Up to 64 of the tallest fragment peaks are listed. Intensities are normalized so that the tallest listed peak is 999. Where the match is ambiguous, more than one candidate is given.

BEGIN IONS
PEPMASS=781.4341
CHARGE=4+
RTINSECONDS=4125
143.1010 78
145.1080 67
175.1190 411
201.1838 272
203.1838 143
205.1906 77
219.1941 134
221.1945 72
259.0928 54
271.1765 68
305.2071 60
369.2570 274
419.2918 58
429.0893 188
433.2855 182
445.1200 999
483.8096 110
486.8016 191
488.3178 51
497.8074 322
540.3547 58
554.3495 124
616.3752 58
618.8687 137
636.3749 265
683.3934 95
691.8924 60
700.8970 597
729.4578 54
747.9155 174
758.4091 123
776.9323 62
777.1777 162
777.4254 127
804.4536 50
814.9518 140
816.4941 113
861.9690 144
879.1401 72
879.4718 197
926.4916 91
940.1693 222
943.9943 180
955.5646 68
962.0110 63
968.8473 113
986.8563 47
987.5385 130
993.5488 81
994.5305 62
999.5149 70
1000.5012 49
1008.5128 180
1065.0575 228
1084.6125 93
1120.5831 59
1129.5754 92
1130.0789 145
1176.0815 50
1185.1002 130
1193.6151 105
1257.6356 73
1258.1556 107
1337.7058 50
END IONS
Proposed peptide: (+304.21)-K(+304.21)QELEEELDEAVERSLQSILR [0.99]
Mods: an iTRAQ 8-plex tag on the N-terminus and an iTRAQ 8-plex tag on K1
Molecular formula: C120[13C]14H228N36[15N]2O46
Theoretical neutral mass: 3121.7080 Da
Error: -0.2 ppm
From protein: Neuroendocrine convertase 2 (Pcsk2, P28841)
Precursor neutral mass: 3121.707 Da
Residues the ladder does not order: V12-E13, S18-L20
Interpreted peaks:
m/z 700.90: y12^2
m/z 175.12: y1
m/z 497.81: b3^2
m/z 369.26: b1^2
m/z 636.37: y11^2
m/z 1065.06: y18^2
m/z 879.47: y15^2
m/z 486.80: y8^2
m/z 433.29: b2^2
m/z 943.99: y16^2
m/z 1008.51: y17^2
m/z 747.92: b7^2
m/z 777.18: prec-NH3^4
m/z 1130.08: y19^2 iso1
m/z 861.97: b9^2
m/z 814.95: y14^2
m/z 618.87: b5^2
m/z 1185.10: y20-NH3^2
m/z 777.43: prec-NH3^4 iso1
m/z 554.35: b4^2
m/z 758.41: y13^2
m/z 816.49: y7
m/z 1193.62: y20^2
m/z 683.39: b6^2
m/z 1084.61: y9-NH3
m/z 1129.58: y19^2
m/z 926.49: b10^2
m/z 879.14: b17^3
m/z 999.51: y17-H2O^2
m/z 271.18: y2-NH3
m/z 955.56: y8-NH3
m/z 962.01: b11^2
m/z 776.93: prec-H2O^4
m/z 305.21: intact tag
m/z 691.89: y12-H2O^2
m/z 1120.58: y19-H2O^2
m/z 616.38: y5
m/z 259.09: int(EE)
m/z 729.46: y6
m/z 488.32: y4
m/z 804.45: b8^2

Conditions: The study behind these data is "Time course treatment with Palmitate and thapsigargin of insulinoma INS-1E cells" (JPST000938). Sample from Rattus rattus. Recorded for this sample: material: INS-1E insulinoma cells; strain: INS-1E. Digestion: trypsin. How were the spectra acquired? On LTQ Orbitrap Velos, using HCD.